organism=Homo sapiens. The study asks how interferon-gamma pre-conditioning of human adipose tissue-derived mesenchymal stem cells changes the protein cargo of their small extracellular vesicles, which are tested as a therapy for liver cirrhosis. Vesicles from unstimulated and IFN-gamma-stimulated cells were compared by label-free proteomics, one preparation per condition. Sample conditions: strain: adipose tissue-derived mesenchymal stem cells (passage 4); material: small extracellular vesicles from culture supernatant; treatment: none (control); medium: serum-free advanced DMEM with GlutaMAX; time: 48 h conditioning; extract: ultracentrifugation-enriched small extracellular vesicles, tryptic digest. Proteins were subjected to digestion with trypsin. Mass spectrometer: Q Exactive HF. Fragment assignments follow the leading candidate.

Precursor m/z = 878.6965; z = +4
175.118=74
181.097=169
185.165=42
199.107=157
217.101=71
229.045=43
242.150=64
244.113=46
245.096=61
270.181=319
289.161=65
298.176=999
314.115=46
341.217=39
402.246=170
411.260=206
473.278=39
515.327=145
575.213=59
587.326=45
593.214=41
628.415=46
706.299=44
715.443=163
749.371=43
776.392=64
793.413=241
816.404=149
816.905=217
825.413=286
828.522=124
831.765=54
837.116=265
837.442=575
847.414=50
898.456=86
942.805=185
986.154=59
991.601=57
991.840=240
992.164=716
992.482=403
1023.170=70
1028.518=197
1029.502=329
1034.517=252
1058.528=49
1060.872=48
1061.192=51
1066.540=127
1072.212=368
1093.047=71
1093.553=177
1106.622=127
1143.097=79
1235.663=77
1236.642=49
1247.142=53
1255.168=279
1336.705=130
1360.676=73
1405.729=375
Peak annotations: 175.12 = y1 +R, 402.25 = y3 +VQ, 473.28 = y4 +A, 587.33 = y5 +N, 1058.53 = y9, 1360.68 = y12 +SSK, 749.37 = y13^2 +H, 898.46 = y16^2 +LNA, 1028.52 = y18^2 +FL, 1093.05 = y19^2 +E, 1255.17 = y22^2 +PKV, 837.12 = y22^3, 942.81 = y25^3 +SDD, 991.84 = y26^3 +F, 1034.52 = y27^3 +Q, 1072.21 = y28^3 +I, 199.11 = b2 +[Formyl]-VA, 298.18 = b3 +V, 411.26 = b4 +I, 776.39 = y14-NH3^2, 181.10 = b2-H2O, 793.41 = b14-H2O^2, 270.18 = a3, 242.15 = IQ internal, 341.22 = VIQ internal, 1093.55 = y19^2+i
ID: [Formyl]-VAVIQFSDDPKVEFLLNAHSSKDEVQNAVQR - 80%
Neutral mass: 3510.757 Da